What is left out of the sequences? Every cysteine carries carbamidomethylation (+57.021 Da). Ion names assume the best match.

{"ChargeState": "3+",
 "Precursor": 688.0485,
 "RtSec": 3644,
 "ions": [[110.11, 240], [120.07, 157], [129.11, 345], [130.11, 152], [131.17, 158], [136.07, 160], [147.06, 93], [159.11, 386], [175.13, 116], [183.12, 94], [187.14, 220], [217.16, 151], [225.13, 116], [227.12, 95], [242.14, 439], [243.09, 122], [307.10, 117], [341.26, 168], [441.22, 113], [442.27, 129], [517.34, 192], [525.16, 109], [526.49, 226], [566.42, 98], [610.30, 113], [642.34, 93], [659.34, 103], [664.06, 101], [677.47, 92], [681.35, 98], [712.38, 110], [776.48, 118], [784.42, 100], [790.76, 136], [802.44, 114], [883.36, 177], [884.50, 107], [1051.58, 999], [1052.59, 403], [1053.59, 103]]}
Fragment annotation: 175.13 is y1, 610.30 is y5, 681.35 is y6, 883.36 is y8, 442.27 is y8++, 1051.58 is y10, 526.49 is y10++, 242.14 is b2, 341.26 is b3, 712.38 is b6, 517.34 is y10-H2O++, 225.13 is b2-NH3, 566.42 is b5-NH3, 110.11 is imm(H), 884.50 is y8 M+1, 1052.59 is y10 M+1
Likeliest peptide: IQVLEESLVPATTALGHQR (90%)
PTMs: none
Formula: C90H152N26O29
Theoretical neutral mass: 2061.1219 Da
Mass error: +0.9 ppm
Intensity explained: 52%
Bonds covered: 8 of 18
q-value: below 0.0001
Measured neutral mass: 2061.124 Da
Residues the ladder does not order: I1-Q2, L4-E6, S7-V9, P10-A11, L15-Q18

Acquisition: The origin of the sample is Mus musculus. Digest: trypsin. Fragment tolerance: 0.5 m/z.